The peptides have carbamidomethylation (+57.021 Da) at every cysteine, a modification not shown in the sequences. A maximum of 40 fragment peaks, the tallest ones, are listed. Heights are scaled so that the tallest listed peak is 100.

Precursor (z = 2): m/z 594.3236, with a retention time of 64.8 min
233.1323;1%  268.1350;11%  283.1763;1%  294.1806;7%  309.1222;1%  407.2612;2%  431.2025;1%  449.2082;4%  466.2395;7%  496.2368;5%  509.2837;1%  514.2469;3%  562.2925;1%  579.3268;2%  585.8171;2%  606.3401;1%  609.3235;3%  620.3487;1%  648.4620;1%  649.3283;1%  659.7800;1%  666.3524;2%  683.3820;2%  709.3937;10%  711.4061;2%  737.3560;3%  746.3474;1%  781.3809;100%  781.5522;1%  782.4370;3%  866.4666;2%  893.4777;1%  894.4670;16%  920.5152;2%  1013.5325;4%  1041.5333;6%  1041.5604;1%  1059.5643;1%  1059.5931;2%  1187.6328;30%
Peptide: (pyro)-QRPTLSDIFK (0.99)
Monoisotopic mass: 1186.6346 Da | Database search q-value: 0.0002 | From protein: C3/C5 convertase (LOC113038496, A0A6P6IVN0) | Measured neutral mass: 1186.633 Da | Order not shown by the fragments: Q1-R2, P3-T4
Fragment ions: 294.1806 = y(2)+ +FK, 407.2612 = y(3)+ +I, 609.3235 = y(5)+ +SD, 920.5152 = y(8)+ +PTL, 466.2395 = b(4)+, 579.3268 = b(5)+ +L, 666.3524 = b(6)+ +S, 781.3809 = b(7)+ +D, 894.4670 = b(8)+ +I, 1041.5333 = b(9)+ +F, 449.2082 = b(4)-NH3+, 562.2925 = b(5)-NH3+, 649.3283 = b(6)-NH3+, 866.4666 = a(8)+, 1013.5325 = a(9)+, 1187.6328 = p+, 514.2469 = int(PTLSD)

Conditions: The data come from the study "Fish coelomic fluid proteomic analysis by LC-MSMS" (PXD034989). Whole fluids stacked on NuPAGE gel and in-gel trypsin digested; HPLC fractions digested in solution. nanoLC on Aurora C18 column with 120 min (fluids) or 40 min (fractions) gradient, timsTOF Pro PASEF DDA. The peptides come from proteins digested with trypsin. MS used: timsTOF Pro.